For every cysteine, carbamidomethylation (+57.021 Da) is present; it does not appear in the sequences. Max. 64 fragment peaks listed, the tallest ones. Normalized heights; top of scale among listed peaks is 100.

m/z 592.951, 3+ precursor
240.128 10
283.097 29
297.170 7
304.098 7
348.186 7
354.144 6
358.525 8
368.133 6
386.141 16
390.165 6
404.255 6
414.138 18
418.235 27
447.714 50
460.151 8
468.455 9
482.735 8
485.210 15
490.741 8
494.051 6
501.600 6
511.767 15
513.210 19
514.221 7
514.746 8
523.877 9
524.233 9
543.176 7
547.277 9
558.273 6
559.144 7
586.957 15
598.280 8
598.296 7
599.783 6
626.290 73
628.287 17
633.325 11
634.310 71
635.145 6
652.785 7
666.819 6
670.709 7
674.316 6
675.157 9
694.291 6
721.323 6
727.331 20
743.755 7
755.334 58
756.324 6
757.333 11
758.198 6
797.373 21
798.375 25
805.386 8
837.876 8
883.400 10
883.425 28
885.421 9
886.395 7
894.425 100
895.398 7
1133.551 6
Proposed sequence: QGDMVLE[Dehydrated]KPYSEATAR (confidence 70%) or QGD[Dehydrated]MVLEKPYSEATAR (confidence 10%)
Observed mass: 1775.831 Da
Annotated peaks, taking the likeliest candidate:
* 283.097 = b3-18
* 414.138 = b4-18
* 418.235 = y4
* 447.714 = y8^2+
* 490.741 = b9^2+
* 511.767 = y9^2+
* 513.210 = b5-18
* 547.277 = y5
* 558.273 = y10-18^2+
* 586.957 = parent-18^3+
* 626.290 = b6-18
* 634.310 = y6
* 755.334 = b7
* 797.373 = y7
* 883.425 = b8
* 894.425 = y8
* 1133.551 = y10

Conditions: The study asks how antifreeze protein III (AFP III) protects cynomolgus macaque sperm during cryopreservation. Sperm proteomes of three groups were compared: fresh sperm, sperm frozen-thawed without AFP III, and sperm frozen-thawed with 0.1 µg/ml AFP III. The proteins underwent trypsin digestion. MS used: timsTOF Pro.